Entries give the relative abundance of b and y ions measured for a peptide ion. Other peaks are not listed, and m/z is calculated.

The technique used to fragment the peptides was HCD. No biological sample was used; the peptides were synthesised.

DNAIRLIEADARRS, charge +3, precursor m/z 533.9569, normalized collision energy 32
230.077 5 b2
245.148 100 y4++
301.114 2 b3
338.180 20 y6++
515.786 5 y9++
683.383 2 b6
925.510 5 b8
996.547 2 b9
1111.574 22 b10

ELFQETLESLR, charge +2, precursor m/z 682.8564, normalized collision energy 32
175.119 16 y1
243.134 45 b2
288.203 6 y2
375.235 32 y3
390.202 5 b3
488.259 2 y8++
504.278 37 y4
518.261 2 b4
561.793 3 y9++
617.362 35 y5
647.304 2 b5
718.409 81 y6
748.351 2 b6
847.452 100 y7
975.511 57 y8
1122.579 43 y9

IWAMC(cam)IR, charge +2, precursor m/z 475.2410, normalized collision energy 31
175.119 5 y1
288.203 1 y2
300.171 11 b2
371.208 2 b3
418.699 1 y6++
448.234 5 y3
579.274 16 y4
650.311 100 y5
836.391 32 y6

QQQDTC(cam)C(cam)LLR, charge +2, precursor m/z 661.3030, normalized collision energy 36
175.119 75 y1
257.124 13 b2
288.203 38 y2
401.287 24 y3
561.318 49 y4
721.348 60 y5
822.396 100 y6
937.423 86 y7
1065.482 86 y8
1193.540 6 y9

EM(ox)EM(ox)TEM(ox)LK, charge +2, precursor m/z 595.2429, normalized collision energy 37
147.113 69 y1
260.197 49 y2
277.085 61 b2
406.128 6 b3
407.232 57 y3
536.275 45 y4
637.323 100 y5
654.211 2 b5
784.358 24 y6
913.401 37 y7

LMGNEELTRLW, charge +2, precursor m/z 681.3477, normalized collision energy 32
205.097 14 y1
245.132 16 b2
302.153 5 b3
318.181 8 y2
416.196 3 b4
474.282 13 y3
522.761 13 b9++
545.239 3 b5
575.330 31 y4
579.303 5 b10++
624.806 2 y10++
674.281 1 b6
688.414 37 y5
817.457 39 y6
946.499 26 y7
1044.514 8 b9
1060.542 14 y8
1117.564 100 y9
1157.598 2 b10
1248.604 14 y10

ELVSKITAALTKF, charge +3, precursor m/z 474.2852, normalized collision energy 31
166.086 17 y1
243.134 30 b2
254.660 12 y4++
290.179 7 y5++
294.181 80 y2
325.697 2 y6++
395.229 100 y3
457.271 2 b9++
496.811 30 y9++
508.313 75 y4
540.327 82 y10++
557.329 2 b5
579.350 83 y5
589.861 54 y11++
628.385 2 b12++
646.403 5 y12++
650.387 51 y6
670.413 3 b6
751.435 54 y7
864.519 37 y8
913.535 2 b9
992.614 3 y9
1079.646 3 y10

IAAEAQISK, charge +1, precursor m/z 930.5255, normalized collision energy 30
234.145 16 y2
256.166 17 b3
347.229 23 y3
385.208 28 b4
456.245 24 b5
475.287 31 y4
546.325 49 y5
584.304 100 b6
675.367 14 y6
697.388 25 b7
746.404 19 y7
817.441 14 y8

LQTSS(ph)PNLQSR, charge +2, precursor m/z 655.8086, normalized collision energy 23
175.119 6 y1
242.150 83 b2
262.151 12 y2
343.198 20 b3
390.210 13 y3
535.237 20 y9++
599.267 23 y10++
714.389 43 y6
881.388 11 y7
968.420 24 y8
1069.467 100 y9

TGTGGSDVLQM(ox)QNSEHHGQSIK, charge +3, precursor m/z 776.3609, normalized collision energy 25
147.113 1 y1
159.076 7 b2
260.124 7 b3
317.146 3 b4
532.309 1 y5
568.776 2 y10++
576.226 2 b7
669.368 1 y6
675.294 1 b8
706.323 5 y12++
770.352 100 y13++
788.378 1 b9
826.894 17 y14++
876.428 7 y15++
933.942 11 y16++
977.458 10 y17++
1005.969 14 y18++
1034.479 30 y19++
1085.003 9 y20++

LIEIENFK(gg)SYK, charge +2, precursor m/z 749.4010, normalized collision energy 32
147.113 20 y1
227.175 70 b2
310.176 8 y2
356.218 48 b3
397.208 26 y3
469.302 4 b4
639.346 32 y4
692.859 6 y10++
786.414 26 y5
859.456 4 b7
900.457 52 y6
1029.500 80 y7
1142.584 61 y8
1271.627 100 y9
1384.711 7 y10

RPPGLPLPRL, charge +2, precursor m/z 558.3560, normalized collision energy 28
132.102 15 y1
254.161 8 b2
288.203 4 y2
309.690 3 b6++
385.256 6 y3
431.779 4 y8++
480.305 56 y9++
492.809 84 b9++
521.319 16 b5
595.393 9 y5
731.456 71 b7
862.551 15 y8
959.604 100 y9

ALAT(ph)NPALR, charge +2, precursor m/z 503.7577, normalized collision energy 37
175.119 22 y1
185.128 59 b2
228.650 11 y4++
256.166 5 b3
285.672 1 y5++
288.203 6 y2
359.240 8 y3
456.293 100 y4
570.336 33 y5
822.387 2 y7

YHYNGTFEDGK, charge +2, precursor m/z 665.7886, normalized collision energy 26
147.113 3 y1
204.134 21 y2
301.130 99 b2
319.161 10 y3
448.204 5 y4
464.193 21 b3
578.236 4 b4
584.257 67 y10++
595.272 4 y5
635.257 1 b5
696.320 3 y6
736.305 2 b6
753.341 11 y7
867.384 26 y8
883.373 2 b7
1012.416 9 b8
1030.448 100 y9
1127.443 12 b9
1167.506 1 y10
1184.464 2 b10